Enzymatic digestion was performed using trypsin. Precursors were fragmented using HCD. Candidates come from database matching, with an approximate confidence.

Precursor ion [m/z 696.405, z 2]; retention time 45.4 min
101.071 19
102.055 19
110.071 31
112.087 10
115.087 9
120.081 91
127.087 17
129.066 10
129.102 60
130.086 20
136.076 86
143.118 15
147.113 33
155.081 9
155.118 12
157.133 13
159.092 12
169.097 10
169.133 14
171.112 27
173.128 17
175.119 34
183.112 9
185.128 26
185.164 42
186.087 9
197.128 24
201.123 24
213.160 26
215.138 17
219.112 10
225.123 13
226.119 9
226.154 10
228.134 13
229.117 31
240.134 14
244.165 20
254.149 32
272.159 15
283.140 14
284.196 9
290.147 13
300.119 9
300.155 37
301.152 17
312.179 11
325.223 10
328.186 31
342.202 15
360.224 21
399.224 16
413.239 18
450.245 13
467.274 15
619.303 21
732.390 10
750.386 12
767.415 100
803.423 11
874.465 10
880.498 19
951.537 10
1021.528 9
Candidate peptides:
  VLDLAIPVNRPGQ	0.50
  VLDLALPVNRPGQ	0.50
These differ only by I and L, which have the same mass.
Observed mass: 1390.795 Da
Fragment assignments (top candidate):
767.415 y7
185.164 a2
328.186 b3
213.160 b2
101.071 Imm-Q
880.498 y8
301.152 y3
283.140 y3-H2O
750.386 y7-NH3
951.537 y9
112.087 Imm-R-NH3
129.066 y1-H2O
186.087 y2-H2O